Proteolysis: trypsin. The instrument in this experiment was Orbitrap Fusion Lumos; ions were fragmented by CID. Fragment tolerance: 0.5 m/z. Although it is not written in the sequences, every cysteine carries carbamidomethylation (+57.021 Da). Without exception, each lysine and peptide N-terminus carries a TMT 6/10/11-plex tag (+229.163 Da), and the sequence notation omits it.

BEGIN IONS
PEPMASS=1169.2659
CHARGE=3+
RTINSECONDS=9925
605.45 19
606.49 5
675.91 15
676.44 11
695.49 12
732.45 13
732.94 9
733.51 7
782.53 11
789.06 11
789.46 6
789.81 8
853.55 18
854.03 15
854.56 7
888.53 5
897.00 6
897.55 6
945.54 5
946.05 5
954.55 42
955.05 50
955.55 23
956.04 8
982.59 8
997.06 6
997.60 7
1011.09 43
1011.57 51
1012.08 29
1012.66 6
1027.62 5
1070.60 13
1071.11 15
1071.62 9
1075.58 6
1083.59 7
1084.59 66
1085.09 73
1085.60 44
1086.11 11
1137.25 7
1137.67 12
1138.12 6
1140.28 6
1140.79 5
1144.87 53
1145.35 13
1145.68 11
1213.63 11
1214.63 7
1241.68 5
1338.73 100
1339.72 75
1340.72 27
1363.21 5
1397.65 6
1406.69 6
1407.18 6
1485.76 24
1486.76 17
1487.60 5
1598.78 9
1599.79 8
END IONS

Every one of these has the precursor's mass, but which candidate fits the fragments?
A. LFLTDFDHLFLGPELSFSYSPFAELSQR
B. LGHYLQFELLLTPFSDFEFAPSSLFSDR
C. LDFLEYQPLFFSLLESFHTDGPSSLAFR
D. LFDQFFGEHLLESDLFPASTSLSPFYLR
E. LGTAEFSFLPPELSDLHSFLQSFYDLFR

Candidate D, LFDQFFGEHLLESDLFPASTSLSPFYLR. A count of matched b and y ions gives 1 for A, 1 for B, 3 for C, 21 for D and 3 for E.

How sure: 0.99
Explained peaks:
b3 605.45
b3 isotope 606.49
b9^2+ 675.91
y5 695.49
b10^2+ 732.45
y6 782.53
b11^2+ 789.06
b12^2+ 853.55
b13^2+ 897.00
b14-18^2+ 945.54
b14^2+ 954.55
y8 982.59
b15^2+ 1011.09
b6 1027.62
b16-18^2+ 1075.58
y9 1083.59
b7 or b16^2+ 1084.59
b8 1213.63
b8 isotope 1214.63
y11 1241.68
y12 1338.73
y12 isotope 1339.72
b23^2+ 1406.69
y13 1485.76
y13 isotope 1486.76
y14 1598.78
y14 isotope 1599.79